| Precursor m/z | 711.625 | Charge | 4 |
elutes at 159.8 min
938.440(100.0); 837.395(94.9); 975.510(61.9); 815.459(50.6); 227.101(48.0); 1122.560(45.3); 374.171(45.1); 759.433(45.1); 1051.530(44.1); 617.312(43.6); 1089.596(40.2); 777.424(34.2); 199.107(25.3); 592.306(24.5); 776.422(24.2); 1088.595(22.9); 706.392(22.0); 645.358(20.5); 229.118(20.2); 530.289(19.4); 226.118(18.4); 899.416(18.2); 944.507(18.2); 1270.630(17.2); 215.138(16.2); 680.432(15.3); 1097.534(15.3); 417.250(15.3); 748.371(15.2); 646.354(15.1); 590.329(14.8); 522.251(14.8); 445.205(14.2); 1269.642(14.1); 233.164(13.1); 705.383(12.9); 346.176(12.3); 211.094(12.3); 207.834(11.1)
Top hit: SATYVKPDIILFPEFALTGYSFHAR
P(correct): 0.90
Formula: C136H199N31O36; Theoretical neutral mass: 2842.4694 Da; Share of listed intensity explained: 59%; Source protein: Protein N-terminal amidase (NTA1, P40354); Protein positions: 50-74; Residues whose order the peaks leave open: S1-V5, K6-I9, L11-F12, P13-E14, G19-Y20, F22-R25
Labelled peaks:
| m/z | ion |
|---|---|
| 199.11 | internal PE-CO |
| 215.14 | internal LT |
| 227.10 | internal PE |
| 229.12 | internal DI |
| 374.17 | internal FPE |
| 445.21 | internal PEFA |
| 522.25 | b5+ |
| 530.29 | y4+ |
| 617.31 | y5+ |
| 748.37 | y13++ |
| 837.40 | y7+ |
| 938.44 | y8+ |
| 944.51 | b17-H2O++ |
| 975.51 | b9+ |
| 1051.53 | y9+ |
| 1088.60 | b10+ |
| 1122.56 | y10+ |
| 1269.64 | y11+ |

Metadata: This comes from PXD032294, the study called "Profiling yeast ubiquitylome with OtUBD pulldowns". The sample was sourced from Saccharomyces cerevisiae. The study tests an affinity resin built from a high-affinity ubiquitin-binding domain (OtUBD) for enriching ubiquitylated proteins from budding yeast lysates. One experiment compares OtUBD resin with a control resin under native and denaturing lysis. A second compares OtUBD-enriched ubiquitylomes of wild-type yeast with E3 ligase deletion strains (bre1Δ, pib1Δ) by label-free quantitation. Sample conditions: material: whole cell lysate, affinity pulldown eluate; medium: YPD; time: mid-exponential phase. Proteolytic enzyme: trypsin. Analysis was carried out on Q Exactive.